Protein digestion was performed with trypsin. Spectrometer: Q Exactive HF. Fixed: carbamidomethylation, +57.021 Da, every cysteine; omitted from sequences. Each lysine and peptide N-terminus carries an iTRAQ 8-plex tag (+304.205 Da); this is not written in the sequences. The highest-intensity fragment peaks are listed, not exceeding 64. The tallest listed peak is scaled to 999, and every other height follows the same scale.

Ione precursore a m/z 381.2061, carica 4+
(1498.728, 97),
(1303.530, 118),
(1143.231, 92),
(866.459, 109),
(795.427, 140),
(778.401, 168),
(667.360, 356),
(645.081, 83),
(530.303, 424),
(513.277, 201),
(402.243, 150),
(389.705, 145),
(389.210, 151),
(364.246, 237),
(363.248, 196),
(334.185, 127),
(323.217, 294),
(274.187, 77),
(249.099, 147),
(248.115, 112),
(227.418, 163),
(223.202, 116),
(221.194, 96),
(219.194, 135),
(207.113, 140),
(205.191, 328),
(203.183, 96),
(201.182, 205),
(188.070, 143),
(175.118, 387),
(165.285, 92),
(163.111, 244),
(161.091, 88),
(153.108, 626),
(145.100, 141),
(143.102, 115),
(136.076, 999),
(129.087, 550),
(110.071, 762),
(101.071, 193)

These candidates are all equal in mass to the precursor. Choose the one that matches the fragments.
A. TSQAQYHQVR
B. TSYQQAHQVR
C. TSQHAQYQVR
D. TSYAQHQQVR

The answer is D.

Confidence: firm
What each peak is: imm. Y at 136.076; imm. H at 110.071; y4 at 530.303; y1 at 175.118; y5 at 667.360; y4-NH3 at 513.277; imm. Q at 101.071; y6-NH3 at 778.401; y3 at 402.243; y6-NH3(2+) at 389.705; y6 at 795.427; y5(2+) at 334.185; y7 at 866.459; y2 at 274.187